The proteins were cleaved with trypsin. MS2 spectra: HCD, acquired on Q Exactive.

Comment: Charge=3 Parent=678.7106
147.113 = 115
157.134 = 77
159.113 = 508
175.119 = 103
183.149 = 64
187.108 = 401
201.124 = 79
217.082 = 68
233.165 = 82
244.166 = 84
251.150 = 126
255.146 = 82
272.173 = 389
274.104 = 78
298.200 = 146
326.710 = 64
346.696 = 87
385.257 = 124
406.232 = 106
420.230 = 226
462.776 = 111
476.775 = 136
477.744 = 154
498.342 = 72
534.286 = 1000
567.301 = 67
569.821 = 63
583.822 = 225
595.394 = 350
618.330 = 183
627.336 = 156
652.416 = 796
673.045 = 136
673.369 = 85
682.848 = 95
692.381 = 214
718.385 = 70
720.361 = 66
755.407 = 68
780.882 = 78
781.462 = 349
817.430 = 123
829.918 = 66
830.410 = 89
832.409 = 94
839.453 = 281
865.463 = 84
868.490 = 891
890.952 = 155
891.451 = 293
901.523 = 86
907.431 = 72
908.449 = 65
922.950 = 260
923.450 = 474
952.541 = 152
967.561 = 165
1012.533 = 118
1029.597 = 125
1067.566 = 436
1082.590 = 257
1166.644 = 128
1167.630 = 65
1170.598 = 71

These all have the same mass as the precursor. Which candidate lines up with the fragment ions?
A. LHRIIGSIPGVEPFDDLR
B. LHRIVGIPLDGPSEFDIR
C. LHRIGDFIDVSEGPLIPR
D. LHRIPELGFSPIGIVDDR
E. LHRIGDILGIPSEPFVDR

Candidate C. Matching b and y ions: 2 for A, 2 for B, 25 for C, 2 for D and 4 for E.

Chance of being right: 99%
Fragment ions: 175.119 -> y1+, 272.173 -> y2+, 385.257 -> y3+, 498.342 -> y4+, 595.394 -> y5+, 298.200 -> y5++, 652.416 -> y6+, 326.710 -> y6++, 781.462 -> y7+, 868.490 -> y8+, 967.561 -> y9+, 1082.590 -> y10+, 251.150 -> b2+, 692.381 -> b6+, 346.696 -> b6++, 839.453 -> b7+, 420.230 -> b7++, 952.541 -> b8+, 476.775 -> b8++, 1067.566 -> b9+, 534.286 -> b9++, 1166.644 -> b10+, 583.822 -> b10++, 627.336 -> b11++, 720.361 -> b13++, 255.146 -> y2-NH3+, 618.330 -> b11-H2O++, 682.848 -> b12-H2O++, 159.113 -> internal-VS-CO, 187.108 -> internal-VS, 217.082 -> internal-SE, 274.104 -> internal-SEG